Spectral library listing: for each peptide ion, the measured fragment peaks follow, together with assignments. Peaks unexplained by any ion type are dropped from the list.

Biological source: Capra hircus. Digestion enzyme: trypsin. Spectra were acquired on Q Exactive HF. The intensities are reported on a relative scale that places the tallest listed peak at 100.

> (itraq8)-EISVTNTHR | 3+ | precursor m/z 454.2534
102.055   6 imm(E)
110.071   20 imm(H)
112.087   3 imm(R-NH3)
158.092   6 y1-NH3+
159.114   15 internal SV-CO
175.119   34 y1+
187.107   4 internal SV
201.122   3 internal IS
216.099   4 internal TN
239.115   7 internal TH
264.139   3 y4++
295.153   8 y2-NH3+
305.210   4 whole tag
305.655   3 y5-H2O++
312.179   9 y2+
314.663   3 y5++
396.203   3 y3-NH3+
406.257   7 a1+
413.225   10 y3+
434.252   100 b1+
509.260   2 y4-H2O+
510.245   8 y4-NH3+
519.341   8 a2+
527.268   22 y4+
547.335   23 b2+
606.372   2 a3+
610.306   3 y5-H2O+
611.287   8 y5-NH3+
616.356   28 b3-H2O+
628.316   41 y5+
634.370   15 b3+
727.383   9 y6+
796.408   3 y7-H2O+
797.388   4 y7-NH3+
814.416   12 y7+
Assignment confidence: secure, 99%

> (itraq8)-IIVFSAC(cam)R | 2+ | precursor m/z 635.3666
112.087   14 imm(R-NH3)
133.043   22 imm(C(cam))
158.092   19 y1-NH3+
175.119   60 y1+
185.165   9 internal IV-CO
213.159   14 internal IV
232.076   11 internal AC(cam)
247.145   6 internal VF
316.165   7 internal VFS-H2O
318.124   50 y2-NH3+
334.175   8 internal VFS
335.150   10 y2+
389.160   18 y3-NH3+
390.298   17 a1+
406.185   10 y3+
418.293   75 b1+
476.192   17 y4-NH3+
493.219   30 y4+
531.377   35 b2+
623.259   22 y5-NH3+
630.446   19 b3+
640.287   51 y5+
739.355   63 y6+
834.430   6 y7-H2O+
852.441   100 y7+
Assignment confidence: secure, 99%